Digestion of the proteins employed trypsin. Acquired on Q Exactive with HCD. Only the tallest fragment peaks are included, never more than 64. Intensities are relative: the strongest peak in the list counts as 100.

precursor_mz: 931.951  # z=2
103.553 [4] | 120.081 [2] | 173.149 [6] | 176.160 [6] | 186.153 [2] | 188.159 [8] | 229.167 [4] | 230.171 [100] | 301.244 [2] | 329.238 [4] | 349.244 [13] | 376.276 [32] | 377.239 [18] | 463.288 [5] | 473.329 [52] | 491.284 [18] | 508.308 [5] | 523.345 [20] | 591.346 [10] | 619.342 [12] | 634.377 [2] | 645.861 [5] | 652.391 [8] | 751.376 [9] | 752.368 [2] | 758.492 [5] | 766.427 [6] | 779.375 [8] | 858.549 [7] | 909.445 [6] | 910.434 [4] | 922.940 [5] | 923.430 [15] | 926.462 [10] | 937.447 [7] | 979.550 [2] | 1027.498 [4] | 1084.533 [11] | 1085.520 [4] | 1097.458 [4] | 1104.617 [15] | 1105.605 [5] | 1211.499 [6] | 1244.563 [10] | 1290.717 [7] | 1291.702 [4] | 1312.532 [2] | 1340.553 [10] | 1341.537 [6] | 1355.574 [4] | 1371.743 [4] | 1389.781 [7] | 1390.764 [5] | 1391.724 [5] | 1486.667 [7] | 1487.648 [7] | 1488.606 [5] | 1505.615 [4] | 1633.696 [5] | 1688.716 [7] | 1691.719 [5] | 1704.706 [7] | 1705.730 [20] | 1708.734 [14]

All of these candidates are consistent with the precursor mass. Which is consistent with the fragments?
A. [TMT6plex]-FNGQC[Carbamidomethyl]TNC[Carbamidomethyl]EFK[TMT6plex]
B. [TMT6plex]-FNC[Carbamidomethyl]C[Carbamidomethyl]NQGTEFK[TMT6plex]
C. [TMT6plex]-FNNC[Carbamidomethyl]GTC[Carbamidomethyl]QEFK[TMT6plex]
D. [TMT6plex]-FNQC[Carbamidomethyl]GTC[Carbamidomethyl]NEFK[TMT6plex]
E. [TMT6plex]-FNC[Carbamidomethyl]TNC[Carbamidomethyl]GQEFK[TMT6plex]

D, that is, [TMT6plex]-FNQC[Carbamidomethyl]GTC[Carbamidomethyl]NEFK[TMT6plex].

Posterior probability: 0.99
Labelled peaks: 120.08 [immonium F], 230.17 [cleaved tag], 349.24 [a1], 376.28 [y1], 377.24 [b1], 463.29 [a2], 491.28 [b2], 523.35 [y2], 591.35 [a3], 619.34 [b3], 634.38 [y3-H2O], 652.39 [y3], 751.38 [a4], 766.43 [y4], 779.38 [b4], 909.45 [y5-NH3], 922.94 [precursor-H2O++], 923.43 [precursor-NH3++], 926.46 [y5], 937.45 [b6], 1027.50 [y6], 1084.53 [y7], 1097.46 [b7], 1211.50 [b8], 1244.56 [y8], 1340.55 [b9], 1355.57 [y9-NH3], 1486.67 [y10], 1487.65 [b10]